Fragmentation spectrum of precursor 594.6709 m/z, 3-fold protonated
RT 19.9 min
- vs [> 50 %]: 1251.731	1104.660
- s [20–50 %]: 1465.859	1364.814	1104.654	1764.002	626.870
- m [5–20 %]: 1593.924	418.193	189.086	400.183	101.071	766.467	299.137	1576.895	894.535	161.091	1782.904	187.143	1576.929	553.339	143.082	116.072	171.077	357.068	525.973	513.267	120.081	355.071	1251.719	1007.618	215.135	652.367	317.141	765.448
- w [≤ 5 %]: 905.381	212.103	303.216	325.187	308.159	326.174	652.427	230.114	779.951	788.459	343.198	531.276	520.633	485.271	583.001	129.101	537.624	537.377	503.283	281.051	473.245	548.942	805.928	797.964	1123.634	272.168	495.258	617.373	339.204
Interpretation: STQTIFPLQNVHIRK (prob. 99%)
Modifications: none
Calculated monoisotopic mass: 1780.9948 Da
Matched intensity: 67%
Bond coverage: 10 of 14
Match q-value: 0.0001
Measured neutral mass: 1780.991 Da
Fragment annotation: 101.071 imm Q, 120.081 imm F, 129.101 y1-H2O, 161.091 a2, 171.077 b2-H2O, 189.086 b2, 212.103 int. TQ-H2O, 230.114 int. TQ, 299.137 b3-H2O, 303.216 y2, 317.141 b3, 325.187 int. QTI-H2O, 339.204 int. PLQ, 343.198 int. QTI, 400.183 b4-H2O, 418.193 b4, 503.283 a5, 513.267 b5-H2O, 531.276 b5, 652.427 y5, 766.467 y6, 788.459 y13-H2O++, 894.535 y7, 1007.618 y8, 1104.660 y9, 1251.731 y10, 1364.814 y11, 1465.859 y12, 1576.895 y13-NH3, 1593.924 y13

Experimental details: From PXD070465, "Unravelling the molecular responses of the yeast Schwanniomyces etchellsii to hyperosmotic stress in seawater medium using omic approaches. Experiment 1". Digestion: trypsin. Measured on TripleTOF 6600+.